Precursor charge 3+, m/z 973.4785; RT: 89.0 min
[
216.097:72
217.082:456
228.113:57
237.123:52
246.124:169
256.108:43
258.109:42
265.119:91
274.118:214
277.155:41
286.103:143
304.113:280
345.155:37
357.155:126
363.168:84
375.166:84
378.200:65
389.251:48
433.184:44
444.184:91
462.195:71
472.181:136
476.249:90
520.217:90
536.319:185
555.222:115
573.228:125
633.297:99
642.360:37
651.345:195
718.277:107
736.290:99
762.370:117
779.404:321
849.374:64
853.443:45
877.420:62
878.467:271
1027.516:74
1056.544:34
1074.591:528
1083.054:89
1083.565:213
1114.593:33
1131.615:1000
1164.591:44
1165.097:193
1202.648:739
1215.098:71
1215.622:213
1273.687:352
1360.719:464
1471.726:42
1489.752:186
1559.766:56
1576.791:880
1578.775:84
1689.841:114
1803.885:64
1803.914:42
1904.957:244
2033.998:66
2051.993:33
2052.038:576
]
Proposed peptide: SESWTYIFTNISESAAGPVVQDFNKK
Probability: 99%
Elemental formula: C132H196N32O43
Mass error: +0.1 ppm
Precursor neutral mass: 2917.414 Da
Peak labels:
1131.615	y10
1576.791	y15
1202.648	y11
2052.038	y19
1074.591	y9
1360.719	y13
217.082	b2
1273.687	y12
779.404	y6
304.113	b3
878.467	y7
1904.957	y18
274.118	internal SW
1083.565	y20^2+i
651.345	y5
1489.752	y14
536.319	y4
246.124	internal SW-CO
286.103	b3-H2O
472.181	b4-H2O
357.155	internal SWT-H2O
573.228	b5-H2O
762.370	y6-NH3
736.290	b6-H2O
265.119	internal TY
476.249	internal IFTN
1083.054	y20^2
363.168	internal FTN
375.166	internal SWT
216.097	internal TN
378.200	internal TYI
849.374	b7-H2O
1559.766	y15-NH3
237.123	internal TY-CO
389.251	y3
1164.591	y21^2
256.108	internal SW-H2O
1803.914	y17
277.155	internal YI
345.155	internal FTN-H2O
1114.593	y10-NH3

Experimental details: This sample is of Sordaria macrospora origin. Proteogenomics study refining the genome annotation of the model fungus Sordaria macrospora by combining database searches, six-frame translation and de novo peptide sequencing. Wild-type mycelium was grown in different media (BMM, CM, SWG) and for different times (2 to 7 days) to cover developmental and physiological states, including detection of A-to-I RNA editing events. Experimental condition: strain: R19027 (wild type); genotype: wild type; genome: PRJNA391581; material: mycelium; time: 7 days; medium: BMM liquid medium; method: trypsin digestion, pH 8. The digesting enzyme was trypsin.